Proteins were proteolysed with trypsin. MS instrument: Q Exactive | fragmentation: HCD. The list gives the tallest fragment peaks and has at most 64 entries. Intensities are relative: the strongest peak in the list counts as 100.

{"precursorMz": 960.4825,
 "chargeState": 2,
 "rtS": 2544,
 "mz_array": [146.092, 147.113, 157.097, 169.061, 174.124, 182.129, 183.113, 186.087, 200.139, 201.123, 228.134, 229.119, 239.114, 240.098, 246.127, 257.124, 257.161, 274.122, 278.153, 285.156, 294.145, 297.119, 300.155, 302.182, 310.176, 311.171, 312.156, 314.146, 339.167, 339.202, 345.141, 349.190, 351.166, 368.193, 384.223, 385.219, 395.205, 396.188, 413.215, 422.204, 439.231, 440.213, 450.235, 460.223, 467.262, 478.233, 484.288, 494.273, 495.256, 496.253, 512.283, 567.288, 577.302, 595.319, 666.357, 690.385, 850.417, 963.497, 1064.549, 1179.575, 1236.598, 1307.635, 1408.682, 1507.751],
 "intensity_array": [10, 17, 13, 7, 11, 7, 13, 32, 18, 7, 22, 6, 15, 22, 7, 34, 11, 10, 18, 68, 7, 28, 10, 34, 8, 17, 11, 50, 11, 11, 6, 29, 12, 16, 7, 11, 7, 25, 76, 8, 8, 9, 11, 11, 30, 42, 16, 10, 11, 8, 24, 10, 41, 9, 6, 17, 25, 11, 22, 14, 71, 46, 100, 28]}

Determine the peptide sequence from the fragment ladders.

At charge 2+, a precursor m/z of 960.4825 gives a neutral mass of 1918.950 Da.

y series, C-terminal end first, starting from the mass of water plus a proton (19.018):
y1 147.113: +128.095 = K
y2 278.153: +131.040 = M
y3 349.190: +71.037 = A
y4 478.233: +129.043 = E
y5 577.302: +99.069 = V
y6 690.385: +113.083 = L/I
y7 850.417: +160.032 = C(+57.02)
y8 963.497: +113.080 = L/I
y9 1064.549: +101.052 = T
y10 1179.575: +115.026 = D
y11 1236.598: +57.023 = G
y12 1307.635: +71.037 = A
y13 1408.682: +101.047 = T
y14 1507.751: +99.069 = V
Spacing between the final y ion and MH+: 412.21 = unidentified residues

Reading the b ions from the N-terminus, with a proton (1.007) as the start:
b? 157.097: +156.090 = a gap that may be R, or G + V (this step gives no order)
b? 285.156: +128.059 = Q
b? 413.215: +128.059 = Q
b? 512.283: +99.068 = V

Putting the steps together: (156.090 Da)QQVTAGDTLC(cam)LVEAMK. This is not a full sequence. I and L are not distinguished.

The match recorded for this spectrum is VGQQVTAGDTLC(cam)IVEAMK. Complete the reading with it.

VG weighs 156.090, for the gap of 156.090.
Peptide mass: 1918.949 Da (calculated).

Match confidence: almost certain
Peak labels: y1 147.113; b2 157.097; int. VT-H2O 183.113; int. GQ 186.087; int. QV-CO 200.139; int. VT 201.123; int. QV 228.134; int. VE 229.119; int. LC(cam)-CO 246.127; int. QQ 257.124; a3 257.161; int. LC(cam) 274.122; y2 278.153; b3 285.156; int. VEA 300.155; int. GQQ 314.146; int. TAGD 345.141; y3 349.190; a4 385.219; b4-H2O 395.205; b4-NH3 396.188; b4 413.215; y4-H2O 460.223; y4 478.233; a5 484.288; b5-H2O 494.273; b5-NH3 495.256; b5 512.283; y5 577.302; b6-H2O 595.319; b7-H2O 666.357; y6 690.385; y7 850.417; y8 963.497; y9 1064.549; y10 1179.575; y11 1236.598; y12 1307.635; y13 1408.682; y14 1507.751